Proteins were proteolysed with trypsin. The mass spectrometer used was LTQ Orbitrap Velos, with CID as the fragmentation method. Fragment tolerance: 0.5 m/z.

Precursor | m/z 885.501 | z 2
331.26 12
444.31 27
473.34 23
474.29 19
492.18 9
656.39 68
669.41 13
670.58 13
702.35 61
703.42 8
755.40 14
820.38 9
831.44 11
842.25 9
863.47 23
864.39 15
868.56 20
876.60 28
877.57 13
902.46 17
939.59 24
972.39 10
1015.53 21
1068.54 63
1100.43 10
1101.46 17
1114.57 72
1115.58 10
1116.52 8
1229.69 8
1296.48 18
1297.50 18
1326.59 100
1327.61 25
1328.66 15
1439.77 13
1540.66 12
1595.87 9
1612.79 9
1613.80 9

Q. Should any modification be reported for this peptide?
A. Yes, it bears a TMT 6/10/11-plex tag on the N-terminus.

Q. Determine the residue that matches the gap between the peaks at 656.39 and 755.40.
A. The gap is 99.01, which matches valine (V), residue mass 99.07.

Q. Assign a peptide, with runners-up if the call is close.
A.
* [+229.1629]-TLPDVLAEPLSTER - 0.99

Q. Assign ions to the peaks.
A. {"b1": 331.26, "b2": 444.31, "y4": 492.18, "b4": 656.39, "y6": 702.35, "y6 isotope": 703.42, "b5": 755.40, "y7": 831.44, "b6": 868.56, "precursor-H2O++": 876.60, "y8": 902.46, "b7": 939.59, "y9": 1015.53, "b8": 1068.54, "y10": 1114.57, "y10 isotope": 1115.58, "y11": 1229.69, "y12": 1326.59, "y12 isotope": 1327.61, "y13": 1439.77, "b13": 1595.87}

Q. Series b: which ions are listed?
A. b1, b2, b4, b5, b6, b7, b8 and b13.